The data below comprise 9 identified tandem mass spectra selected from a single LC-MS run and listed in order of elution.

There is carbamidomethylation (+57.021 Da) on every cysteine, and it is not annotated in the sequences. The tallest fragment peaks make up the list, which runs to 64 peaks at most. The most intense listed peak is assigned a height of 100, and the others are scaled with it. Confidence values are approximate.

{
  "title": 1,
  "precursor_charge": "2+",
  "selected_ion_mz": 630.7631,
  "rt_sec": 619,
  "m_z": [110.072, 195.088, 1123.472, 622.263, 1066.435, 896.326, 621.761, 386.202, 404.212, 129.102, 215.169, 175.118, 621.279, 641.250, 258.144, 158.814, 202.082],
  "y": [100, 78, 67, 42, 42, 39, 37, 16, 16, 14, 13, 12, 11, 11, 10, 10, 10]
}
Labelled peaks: imm(H) (110.072), y1 (175.118), b2 (195.088), y5 (621.279), precursor-H2O^2+ (621.761), precursor-NH3^2+ (622.263), y7 (896.326), y9 (1066.435), y10 (1123.472)
Candidate: HGGICDCQASR
ID confidence: very strong, 99%
Other possibilities: n/a
Protein's organism: Nasonia vitripennis
Order not fixed by the main ion series: G3-I4, C5-D6, C7-S10

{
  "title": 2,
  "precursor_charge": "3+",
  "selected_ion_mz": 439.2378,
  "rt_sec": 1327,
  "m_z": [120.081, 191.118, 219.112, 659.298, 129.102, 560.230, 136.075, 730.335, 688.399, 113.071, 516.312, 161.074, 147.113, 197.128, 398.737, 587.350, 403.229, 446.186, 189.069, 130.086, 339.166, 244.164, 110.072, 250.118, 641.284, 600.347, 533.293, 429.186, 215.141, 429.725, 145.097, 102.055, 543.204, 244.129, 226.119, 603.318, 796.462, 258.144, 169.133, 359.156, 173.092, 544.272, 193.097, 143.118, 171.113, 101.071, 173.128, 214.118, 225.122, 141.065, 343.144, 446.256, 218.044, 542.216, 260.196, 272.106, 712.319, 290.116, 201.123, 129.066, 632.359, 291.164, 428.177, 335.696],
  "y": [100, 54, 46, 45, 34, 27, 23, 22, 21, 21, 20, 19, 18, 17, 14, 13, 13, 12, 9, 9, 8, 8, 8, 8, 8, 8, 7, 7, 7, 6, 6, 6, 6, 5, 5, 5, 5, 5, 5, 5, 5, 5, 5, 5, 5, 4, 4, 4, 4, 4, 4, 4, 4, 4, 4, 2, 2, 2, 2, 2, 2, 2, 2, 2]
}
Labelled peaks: a1 (102.055), y1-H2O (129.102), y1-NH3 (130.086), imm(Y) (136.075), y1 (147.113), a2 (215.141), b2-H2O (225.122), y2 (244.164), b3-H2O (339.166), y7^2+ (398.737), y5 (600.347), y7 (796.462)
Candidate: ELNYPVNNKPK
ID confidence: strong, 90%
Other possibilities: n/a
Protein's organism: Nasonia vitripennis
Order not fixed by the main ion series: E1-Y4, P5-V6, N7-K9

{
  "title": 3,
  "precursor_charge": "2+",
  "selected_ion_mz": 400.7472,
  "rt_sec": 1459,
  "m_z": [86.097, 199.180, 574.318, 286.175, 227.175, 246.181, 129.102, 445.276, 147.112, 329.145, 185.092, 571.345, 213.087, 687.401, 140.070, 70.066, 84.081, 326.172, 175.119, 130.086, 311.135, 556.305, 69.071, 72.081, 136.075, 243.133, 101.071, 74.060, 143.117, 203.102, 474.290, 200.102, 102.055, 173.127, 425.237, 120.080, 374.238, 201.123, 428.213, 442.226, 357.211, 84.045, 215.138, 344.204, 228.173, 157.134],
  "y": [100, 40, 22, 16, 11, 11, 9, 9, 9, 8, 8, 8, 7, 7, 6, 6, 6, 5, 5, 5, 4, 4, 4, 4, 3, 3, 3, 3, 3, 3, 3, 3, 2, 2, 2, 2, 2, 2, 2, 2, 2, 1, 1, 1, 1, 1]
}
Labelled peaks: imm(V) (72.081), imm(E-H2O) (84.045), imm(K-NH3) (84.081), imm(L/I) (86.097), imm(Q) (101.071), imm(E) (102.055), y1-H2O (129.102), y1-NH3 (130.086), y1 (147.112), a2 (199.180), int. AQ (200.102), int. LE-CO (215.138), b2 (227.175), int. LE (243.133), y2 (246.181), int. EAQ-H2O (311.135), int. EAQ (329.145), y6^2+ (344.204), y3-NH3 (357.211), y3 (374.238), int. EAQV (428.213), int. LEAQ (442.226), y4 (445.276), y5-H2O (556.305), y5 (574.318), y6 (687.401)
Candidate: ILEAQVK
ID confidence: very strong, 99%
Other possibilities: n/a
Protein's organism: Nasonia vitripennis
Order not fixed by the main ion series: none

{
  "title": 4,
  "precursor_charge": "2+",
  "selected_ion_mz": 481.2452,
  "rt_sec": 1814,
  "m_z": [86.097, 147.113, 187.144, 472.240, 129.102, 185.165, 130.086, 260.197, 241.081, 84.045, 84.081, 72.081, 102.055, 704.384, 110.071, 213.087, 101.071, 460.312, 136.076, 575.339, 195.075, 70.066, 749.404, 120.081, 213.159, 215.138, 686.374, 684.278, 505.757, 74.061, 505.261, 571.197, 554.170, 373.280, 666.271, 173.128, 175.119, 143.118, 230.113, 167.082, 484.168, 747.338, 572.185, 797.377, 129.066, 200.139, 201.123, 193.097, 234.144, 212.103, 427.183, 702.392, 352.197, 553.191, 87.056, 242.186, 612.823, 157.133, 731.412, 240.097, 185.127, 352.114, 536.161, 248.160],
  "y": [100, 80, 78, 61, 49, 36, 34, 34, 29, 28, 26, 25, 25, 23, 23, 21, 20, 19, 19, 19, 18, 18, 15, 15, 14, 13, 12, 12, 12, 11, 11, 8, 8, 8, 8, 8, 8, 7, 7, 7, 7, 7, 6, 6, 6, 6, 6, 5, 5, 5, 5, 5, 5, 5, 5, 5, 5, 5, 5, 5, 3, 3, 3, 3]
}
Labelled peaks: imm(E-H2O) (84.045), imm(K-NH3) (84.081), imm(L/I) (86.097), a1 (101.071), imm(E) (102.055), y1-H2O (129.102), y1-NH3 (130.086), y1 (147.113), int. SL-CO (173.128), int. SL (201.123), a2 (230.113), b2-H2O (240.097), b2-NH3 (241.081), y2-H2O (242.186), y2 (260.197), y3 (373.280), y4 (460.312), precursor-H2O^2+ (472.240), b4-H2O (484.168), b5-H2O (571.197), b5-NH3 (572.185), y5 (575.339), b6-H2O (684.278), y6-H2O (686.374), y6 (704.384)
Candidate: QEEDSLLK
ID confidence: very strong, 99%
Other possibilities: n/a
Protein's organism: Nasonia vitripennis
Order not fixed by the main ion series: Q1-E2

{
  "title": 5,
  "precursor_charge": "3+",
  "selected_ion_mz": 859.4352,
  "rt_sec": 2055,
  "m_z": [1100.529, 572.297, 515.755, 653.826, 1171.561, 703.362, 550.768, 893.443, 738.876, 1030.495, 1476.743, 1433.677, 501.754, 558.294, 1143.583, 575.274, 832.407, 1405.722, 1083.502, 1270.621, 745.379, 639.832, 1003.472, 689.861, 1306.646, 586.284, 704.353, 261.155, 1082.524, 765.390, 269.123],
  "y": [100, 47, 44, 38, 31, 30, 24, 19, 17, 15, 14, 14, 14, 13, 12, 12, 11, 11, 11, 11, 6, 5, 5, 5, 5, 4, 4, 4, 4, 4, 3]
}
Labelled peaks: y2 (261.155), int. PGN (269.123), b9^2+ (515.755), y11^2+ (550.768), b10^2+ (572.297), y5 (575.274), y12^2+ (586.284), b11^2+ (653.826), b12^2+ (703.362), b13^2+ (738.876), y7 (745.379), b7 (765.390), y8 (832.407), b8 (893.443), y10 (1003.472), b9 (1030.495), y11-H2O (1082.524), y11-NH3 (1083.502), y11 (1100.529), b10 (1143.583), y12 (1171.561), y13 (1270.621), b11 (1306.646), b12 (1405.722), y14 (1433.677), b13 (1476.743)
Candidate: LAQSEHVQHIYVAPGNSGIGQENK
ID confidence: very strong, 99%
Other possibilities: n/a
Protein's organism: Nasonia vitripennis
Order not fixed by the main ion series: L1-V7, G15-N16, G18-I19, G20-E22, N23-K24

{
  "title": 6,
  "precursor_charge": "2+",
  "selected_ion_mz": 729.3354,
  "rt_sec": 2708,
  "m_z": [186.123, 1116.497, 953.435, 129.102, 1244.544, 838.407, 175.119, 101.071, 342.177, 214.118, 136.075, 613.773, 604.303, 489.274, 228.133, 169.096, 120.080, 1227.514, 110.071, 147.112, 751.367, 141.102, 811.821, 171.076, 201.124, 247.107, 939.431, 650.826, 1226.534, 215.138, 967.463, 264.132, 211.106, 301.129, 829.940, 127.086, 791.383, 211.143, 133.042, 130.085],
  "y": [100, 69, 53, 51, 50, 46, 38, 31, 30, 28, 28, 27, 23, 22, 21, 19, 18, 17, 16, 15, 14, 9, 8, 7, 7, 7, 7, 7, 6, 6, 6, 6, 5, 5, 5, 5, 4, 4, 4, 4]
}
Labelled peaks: imm(Q) (101.071), imm(F) (120.080), imm(Y) (136.075), y1 (175.119), a2 (186.123), int. TV (201.124), b2 (214.118), int. VQ (228.133), b3 (342.177), y4 (489.274), y5 (604.303), y10-H2O^2+ (613.773), y6 (751.367), y7 (838.407), y8 (953.435), y9 (1116.497), y10-H2O (1226.534), y10-NH3 (1227.514), y10 (1244.544)
Candidate: NVQYDSFDNTVR
ID confidence: very strong, 99%
Other possibilities: n/a
Protein's organism: Nasonia vitripennis
Order not fixed by the main ion series: N1-V2, N9-V11

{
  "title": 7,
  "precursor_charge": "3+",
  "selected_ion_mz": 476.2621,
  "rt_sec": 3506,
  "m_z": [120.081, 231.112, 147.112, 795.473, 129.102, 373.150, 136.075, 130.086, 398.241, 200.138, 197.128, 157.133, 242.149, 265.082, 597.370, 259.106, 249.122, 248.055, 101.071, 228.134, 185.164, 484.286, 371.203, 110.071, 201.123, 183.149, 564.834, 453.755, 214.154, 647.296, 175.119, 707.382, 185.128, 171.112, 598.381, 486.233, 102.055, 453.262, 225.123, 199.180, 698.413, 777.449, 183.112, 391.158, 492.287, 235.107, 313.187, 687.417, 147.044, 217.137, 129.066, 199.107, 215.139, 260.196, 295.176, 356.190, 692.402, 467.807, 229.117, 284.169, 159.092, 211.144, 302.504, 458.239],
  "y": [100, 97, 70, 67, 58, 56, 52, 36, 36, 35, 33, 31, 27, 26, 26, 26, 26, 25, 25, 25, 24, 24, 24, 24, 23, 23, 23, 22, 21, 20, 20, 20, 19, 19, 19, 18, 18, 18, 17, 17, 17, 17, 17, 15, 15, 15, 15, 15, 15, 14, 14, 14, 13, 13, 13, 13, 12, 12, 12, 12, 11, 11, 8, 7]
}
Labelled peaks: imm(Q) (101.071), a1 (102.055), imm(H) (110.071), imm(F) (120.081), y1-H2O (129.102), y1-NH3 (130.086), y1 (147.112), int. PT-CO (171.112), int. LS-H2O (183.112), int. TL-H2O (197.128), int. PT (199.107), int. NL-CO (200.138), int. LS (201.123), int. LQ-CO (214.154), int. TL (215.139), int. NL (228.134), int. LQ (242.149), a2 (249.122), b2-H2O (259.106), y2 (284.169), int. NLQ (356.190), y3 (371.203), b3-H2O (373.150), b3 (391.158), y7^2+ (398.241), y8-H2O^2+ (453.262), y8-NH3^2+ (453.755), y4 (484.286), b4-H2O (486.233), y5 (597.370), y6 (698.413), y7-H2O (777.449), y7 (795.473)
Candidate: EFNLQPTLLSHK
ID confidence: very strong, 99%
Other possibilities: n/a
Protein's organism: Nasonia vitripennis
Order not fixed by the main ion series: E1-N3, L4-Q5

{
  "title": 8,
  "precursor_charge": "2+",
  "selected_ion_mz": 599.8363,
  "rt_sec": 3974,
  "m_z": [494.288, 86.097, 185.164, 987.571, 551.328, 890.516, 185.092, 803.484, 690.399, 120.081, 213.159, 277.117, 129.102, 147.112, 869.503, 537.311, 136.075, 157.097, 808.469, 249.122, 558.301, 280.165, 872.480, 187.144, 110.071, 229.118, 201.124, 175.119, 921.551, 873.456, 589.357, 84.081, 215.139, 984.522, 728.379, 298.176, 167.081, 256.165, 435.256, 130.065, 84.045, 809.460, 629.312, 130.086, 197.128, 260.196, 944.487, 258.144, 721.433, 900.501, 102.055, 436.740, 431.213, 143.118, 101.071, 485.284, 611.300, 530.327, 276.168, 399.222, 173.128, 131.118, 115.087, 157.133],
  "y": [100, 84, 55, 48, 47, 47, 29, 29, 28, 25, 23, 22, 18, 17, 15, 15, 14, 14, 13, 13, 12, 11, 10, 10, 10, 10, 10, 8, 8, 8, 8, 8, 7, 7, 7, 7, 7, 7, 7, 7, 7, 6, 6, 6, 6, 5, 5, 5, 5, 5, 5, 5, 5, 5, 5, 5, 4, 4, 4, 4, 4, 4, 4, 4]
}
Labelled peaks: imm(E-H2O) (84.045), imm(L/I) (86.097), imm(E) (102.055), y1 (175.119), a2 (187.144), b2-H2O (197.128), b2 (215.139), y7^2+ (435.256), y4 (530.327), y7 (869.503), y8 (984.522)
Candidate: ITDPEILELR
ID confidence: strong, 90%
Other possibilities: n/a
Protein's organism: Nasonia vitripennis
Order not fixed by the main ion series: I1-T2, P4-I6, L7-L9
Another precursor seems to contribute: VLPSITTEVLK/2 at m/z 600.37, with y1 (147.112), b2 (213.159), y2 (260.196), y5 (589.357), y6 (690.399), y7 (803.484), y8 (890.516), y9 (987.571)

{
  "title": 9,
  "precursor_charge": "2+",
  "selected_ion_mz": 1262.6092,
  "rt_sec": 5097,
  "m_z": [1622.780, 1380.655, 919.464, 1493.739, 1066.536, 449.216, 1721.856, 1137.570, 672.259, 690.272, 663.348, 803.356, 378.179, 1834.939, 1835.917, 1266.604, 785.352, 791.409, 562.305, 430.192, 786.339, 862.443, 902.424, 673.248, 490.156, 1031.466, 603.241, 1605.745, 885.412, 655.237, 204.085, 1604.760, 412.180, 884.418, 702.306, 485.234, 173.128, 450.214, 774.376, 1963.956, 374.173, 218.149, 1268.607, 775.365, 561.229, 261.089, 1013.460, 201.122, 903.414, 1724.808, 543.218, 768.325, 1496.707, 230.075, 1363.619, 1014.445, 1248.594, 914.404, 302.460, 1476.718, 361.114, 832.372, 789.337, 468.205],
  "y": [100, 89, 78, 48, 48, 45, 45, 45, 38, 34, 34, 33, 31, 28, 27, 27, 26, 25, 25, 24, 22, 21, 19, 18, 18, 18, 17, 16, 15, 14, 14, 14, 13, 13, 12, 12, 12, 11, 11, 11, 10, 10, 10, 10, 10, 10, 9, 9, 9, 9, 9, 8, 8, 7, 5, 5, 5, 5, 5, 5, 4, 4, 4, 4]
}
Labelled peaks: a2 (173.128), b2 (201.122), y2 (218.149), int. ND (230.075), int. ME (261.089), int. NDM (361.114), int. MEL (374.173), y3 (378.179), b4-H2O (412.180), b4 (430.192), y4 (449.216), int. NDME (490.156), b5-H2O (543.218), b5 (561.229), y5 (562.305), y6 (663.348), b6-H2O (672.259), b6-NH3 (673.248), b6 (690.272), y7-NH3 (774.376), a7 (775.365), b7-H2O (785.352), b7-NH3 (786.339), y7 (791.409), b7 (803.356), y8 (862.443), b8-H2O (884.418), b8-NH3 (885.412), b8 (902.424), y9 (919.464), b9-H2O (1013.460), b9-NH3 (1014.445), b9 (1031.466), y10 (1066.536), y11 (1137.570), y12-H2O (1248.594), y12 (1266.604), y13-NH3 (1363.619), y13 (1380.655), y14-NH3 (1476.718), y14 (1493.739), y15-H2O (1604.760), b14 (1605.745), y15 (1622.780), y16 (1721.856), y17 (1834.939), y18 (1963.956)
Candidate: SLNDMELVEINEAFGAQTLACAK
ID confidence: very strong, 99%
Other possibilities: n/a
Protein's organism: Nasonia vitripennis
Order not fixed by the main ion series: S1-L2, N3-D4, A22-K23

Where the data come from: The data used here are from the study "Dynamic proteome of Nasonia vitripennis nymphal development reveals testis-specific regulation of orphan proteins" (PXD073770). Sample source (organism): Nasonia vitripennis. Peptides were generated by digestion with trypsin. Instrument for these spectra: Q Exactive HF.